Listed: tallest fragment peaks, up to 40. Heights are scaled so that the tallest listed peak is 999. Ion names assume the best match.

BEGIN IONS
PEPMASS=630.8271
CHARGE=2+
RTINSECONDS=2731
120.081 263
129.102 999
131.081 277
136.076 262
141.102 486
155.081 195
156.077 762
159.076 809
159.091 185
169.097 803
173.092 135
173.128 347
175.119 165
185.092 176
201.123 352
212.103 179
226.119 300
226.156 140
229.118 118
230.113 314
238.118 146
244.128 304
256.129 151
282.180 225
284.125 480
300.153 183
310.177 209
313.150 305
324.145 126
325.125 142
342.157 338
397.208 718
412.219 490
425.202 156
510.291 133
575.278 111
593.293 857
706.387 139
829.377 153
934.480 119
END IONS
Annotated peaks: 310.18 = y2, 425.20 = y3, 593.29 = y5, 934.48 = y8, 159.08 = b2, 256.13 = b3, 575.28 = y5-H2O, 238.12 = b3-H2O, 131.08 = a2, 282.18 = int PAL, 284.13 = int PAD, 300.15 = int ALD, 397.21 = int PALD, 412.22 = int PADK, 510.29 = int PALDI, 136.08 = Imm-Y
Leading candidate: ASPALDIPADKY, almost certain
Theoretical neutral mass: 1259.6398 Da | Explained intensity: 42% | Backbone bonds with an ion: 6 of 11 | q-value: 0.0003 | Observed mass: 1259.640 Da | Specificity: one end was not made by the enzyme | Stretches of unproven order: A1-S2, L5-I7, P8-A9, K11-Y12

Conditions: Trypsin shaving of the conidial surface of four Aspergillus species (A. fumigatus, A. fischeri, A. oerlinghausenensis, A. lentulus) in resting and swollen (4 h germinated) conidia. The aim is to find surface proteins unique to A. fumigatus. Three biological replicates per species. Recorded for this sample: material: conidial surface peptides (trypsin shaving); medium: potato dextrose agar. Protease used: trypsin. The peptides were measured on Q Exactive HF.